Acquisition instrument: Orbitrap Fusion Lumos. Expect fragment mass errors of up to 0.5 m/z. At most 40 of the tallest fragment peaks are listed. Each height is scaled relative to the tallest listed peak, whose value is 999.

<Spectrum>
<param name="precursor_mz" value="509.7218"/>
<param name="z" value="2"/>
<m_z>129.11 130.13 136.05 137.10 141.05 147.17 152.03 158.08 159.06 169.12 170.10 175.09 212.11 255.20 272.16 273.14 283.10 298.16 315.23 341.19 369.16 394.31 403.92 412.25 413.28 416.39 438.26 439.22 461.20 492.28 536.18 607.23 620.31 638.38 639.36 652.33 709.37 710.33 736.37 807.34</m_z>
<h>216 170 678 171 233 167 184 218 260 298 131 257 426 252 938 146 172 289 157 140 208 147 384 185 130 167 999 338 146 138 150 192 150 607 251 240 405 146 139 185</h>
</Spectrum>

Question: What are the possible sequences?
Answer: GGPAEAPS(ph)PR
ID confidence: 0.99

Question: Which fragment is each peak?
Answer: 438.26 (y4-98); 272.16 (y2); 638.38 (y6-98); 212.11 (b3); 709.37 (y7-98); 403.92 (y8-98^2 or y7^2); 175.09 (y1); 639.36 (y6-98 isotope); 158.08 (y1-17); 607.23 (y5); 807.34 (y7); 412.25 (b5); 283.10 (b4); 536.18 (y4); 710.33 (y7-98 isotope); 341.19 (y3-98); 736.37 (y6)

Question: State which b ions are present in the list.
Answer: b3, b4 and b5.